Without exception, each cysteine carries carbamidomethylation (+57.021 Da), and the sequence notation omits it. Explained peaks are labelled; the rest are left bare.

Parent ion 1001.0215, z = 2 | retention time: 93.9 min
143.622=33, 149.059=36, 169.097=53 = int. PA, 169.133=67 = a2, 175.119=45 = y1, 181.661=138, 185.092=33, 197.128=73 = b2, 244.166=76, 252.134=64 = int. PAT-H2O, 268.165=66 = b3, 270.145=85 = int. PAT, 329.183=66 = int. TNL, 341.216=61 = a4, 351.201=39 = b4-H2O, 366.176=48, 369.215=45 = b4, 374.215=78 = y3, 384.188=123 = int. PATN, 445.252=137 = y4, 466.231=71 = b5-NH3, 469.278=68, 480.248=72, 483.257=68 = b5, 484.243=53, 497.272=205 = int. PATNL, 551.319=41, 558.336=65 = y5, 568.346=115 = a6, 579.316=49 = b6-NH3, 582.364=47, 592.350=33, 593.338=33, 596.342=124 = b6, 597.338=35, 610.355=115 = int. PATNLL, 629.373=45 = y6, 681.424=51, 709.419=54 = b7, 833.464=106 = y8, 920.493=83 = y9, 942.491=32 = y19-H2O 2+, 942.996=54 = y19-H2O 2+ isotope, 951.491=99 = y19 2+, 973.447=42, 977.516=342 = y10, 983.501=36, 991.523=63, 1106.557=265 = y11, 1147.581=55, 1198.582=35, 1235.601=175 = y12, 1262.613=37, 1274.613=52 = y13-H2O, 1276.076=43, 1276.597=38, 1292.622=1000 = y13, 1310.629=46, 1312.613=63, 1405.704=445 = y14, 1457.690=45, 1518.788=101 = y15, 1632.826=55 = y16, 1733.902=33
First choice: VPATNLLGEEGSGFAIAQAR (0.99)
Molecular formula: C87H141N25O29; Monoisotopic mass: 2000.0327 Da; Precursor error: -2.1 ppm; Matched intensity: 78%; Bonds covered: 17 of 19; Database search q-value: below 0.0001

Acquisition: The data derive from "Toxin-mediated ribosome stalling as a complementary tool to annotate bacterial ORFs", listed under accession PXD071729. Sample origin: Mycobacterium tuberculosis H37Rv. Protein digestion was performed with trypsin. The measurements were made on Orbitrap Eclipse.